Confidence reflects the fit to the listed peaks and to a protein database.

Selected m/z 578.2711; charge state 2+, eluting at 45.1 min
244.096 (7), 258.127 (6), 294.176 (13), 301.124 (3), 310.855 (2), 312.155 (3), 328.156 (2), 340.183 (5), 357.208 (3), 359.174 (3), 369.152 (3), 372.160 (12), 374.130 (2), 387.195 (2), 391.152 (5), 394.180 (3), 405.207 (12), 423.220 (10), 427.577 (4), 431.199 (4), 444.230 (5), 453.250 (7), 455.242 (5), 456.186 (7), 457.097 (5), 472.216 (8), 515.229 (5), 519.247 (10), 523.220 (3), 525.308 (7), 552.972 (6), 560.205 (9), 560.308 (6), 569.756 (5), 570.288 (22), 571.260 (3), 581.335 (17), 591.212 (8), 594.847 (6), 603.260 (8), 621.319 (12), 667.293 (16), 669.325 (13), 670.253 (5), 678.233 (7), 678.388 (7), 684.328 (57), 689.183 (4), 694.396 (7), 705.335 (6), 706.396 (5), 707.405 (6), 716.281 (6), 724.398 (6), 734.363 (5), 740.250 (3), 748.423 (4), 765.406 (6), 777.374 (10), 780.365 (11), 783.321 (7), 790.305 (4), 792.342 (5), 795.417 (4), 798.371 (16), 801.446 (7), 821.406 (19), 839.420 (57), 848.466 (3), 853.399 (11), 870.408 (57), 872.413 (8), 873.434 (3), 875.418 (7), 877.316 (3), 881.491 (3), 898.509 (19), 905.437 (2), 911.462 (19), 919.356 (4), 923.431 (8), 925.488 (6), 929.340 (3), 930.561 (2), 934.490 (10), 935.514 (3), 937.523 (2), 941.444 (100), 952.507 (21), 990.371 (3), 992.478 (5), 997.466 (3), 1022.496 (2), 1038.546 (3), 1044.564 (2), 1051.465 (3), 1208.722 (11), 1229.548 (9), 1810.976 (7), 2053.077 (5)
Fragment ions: 294.176: y2+ +KF | 423.220: y3+ +E | 570.288: y4+ +F | 684.328: y5+ +N | 870.408: y6+ +W | 941.444: y7+ +A | 472.216: b4+ | 405.207: y3-H2O+ | 923.431: y7-H2O+ | 1022.496: y8-H2O+ | 569.756: parent-NH3++ | 372.160: internal AWN | 391.152: internal NFE | 519.247: internal NFEK
Top candidate: DVAWNFEKF, probability 99%
Modified residues: none; Chemical formula: C56H74N12O15; Calculated monoisotopic mass: 1154.5397 Da; Intensity explained: 35%; Measured neutral mass: 1154.528 Da; Stretches of unproven order: D1-V2, K8-F9

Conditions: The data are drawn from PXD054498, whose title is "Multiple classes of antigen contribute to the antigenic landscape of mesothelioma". The analysed material came from Homo sapiens. Sample conditions: material: pleural effusion cells; clinical group: epithelioid malignant pleural mesothelioma; extract: HLA class I peptides (W6/32 immunoprecipitation). Peptides analyzed as is, no protease digest. Measurements were performed with Bruker Daltonics timsTOF series as the instrument.